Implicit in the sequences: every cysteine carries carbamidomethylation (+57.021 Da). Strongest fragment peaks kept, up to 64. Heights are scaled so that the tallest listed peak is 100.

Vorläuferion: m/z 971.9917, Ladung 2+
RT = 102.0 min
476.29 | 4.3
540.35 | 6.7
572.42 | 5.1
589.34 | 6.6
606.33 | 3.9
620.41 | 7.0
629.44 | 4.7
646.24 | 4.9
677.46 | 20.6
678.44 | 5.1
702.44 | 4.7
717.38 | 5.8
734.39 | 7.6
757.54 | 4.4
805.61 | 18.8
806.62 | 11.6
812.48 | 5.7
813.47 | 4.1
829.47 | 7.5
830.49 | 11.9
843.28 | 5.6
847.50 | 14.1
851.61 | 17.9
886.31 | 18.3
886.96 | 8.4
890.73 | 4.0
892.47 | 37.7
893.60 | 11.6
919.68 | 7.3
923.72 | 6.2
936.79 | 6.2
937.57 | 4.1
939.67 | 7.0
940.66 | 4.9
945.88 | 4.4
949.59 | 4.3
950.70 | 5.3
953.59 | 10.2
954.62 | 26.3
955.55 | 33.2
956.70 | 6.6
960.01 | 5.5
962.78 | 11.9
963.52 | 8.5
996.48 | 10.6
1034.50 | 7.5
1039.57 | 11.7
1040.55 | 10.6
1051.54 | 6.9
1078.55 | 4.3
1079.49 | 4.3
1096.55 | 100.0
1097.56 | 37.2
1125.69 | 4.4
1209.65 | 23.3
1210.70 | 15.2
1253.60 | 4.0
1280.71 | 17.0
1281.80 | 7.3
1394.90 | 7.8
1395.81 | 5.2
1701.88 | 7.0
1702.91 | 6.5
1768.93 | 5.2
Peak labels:
  620.41 y5
  677.46 y6
  805.61 y7
  892.47 y8
  1039.57 y9
  1096.55 y10
  1209.65 y11
  1280.71 y12
  1394.90 y13
  1701.88 y16
  851.61 y16^2
  734.39 b7
  847.50 b8
  1051.54 b10
  1768.93 b17
  1078.55 y10-H2O
  1079.49 y10-NH3
  646.24 b6-NH3
  717.38 b7-NH3
  829.47 b8-H2O
  830.49 b8-NH3
  1034.50 b10-NH3
  962.78 prec-H2O^2
  678.44 y6 13C
  806.62 y7 13C
  893.60 y8 13C
  1097.56 y10 13C
  1210.70 y11 13C
  1281.80 y12 13C
  1395.81 y13 13C
  1702.91 y16 13C
Plausible peptides:
#1 LQSGYNAIGFSQGGQFLR (99%)
Modifications: none; Formula: C87H131N25O26; Calculated monoisotopic mass: 1941.9697 Da; Explained intensity: 64%; Protein: Palmitoyl-protein thioesterase 1 (A0A8W8JR52); Residues whose order the peaks leave open: L1-Q2, S3-Y5, G14-L17

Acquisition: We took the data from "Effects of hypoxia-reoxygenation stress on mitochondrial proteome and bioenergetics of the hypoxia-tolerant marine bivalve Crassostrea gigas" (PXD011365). The sample originates from Magallana gigas. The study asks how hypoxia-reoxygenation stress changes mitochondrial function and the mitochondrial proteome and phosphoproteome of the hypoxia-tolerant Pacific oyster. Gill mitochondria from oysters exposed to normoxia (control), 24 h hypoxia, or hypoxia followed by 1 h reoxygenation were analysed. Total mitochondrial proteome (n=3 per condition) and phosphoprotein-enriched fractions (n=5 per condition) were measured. Experimental condition: material: gill mitochondria; extract: phosphoprotein-enriched mitochondrial proteins. Digestion of the proteins employed trypsin. Fragmentation mode: CID. Fragment m/z values are accurate only to about 0.5.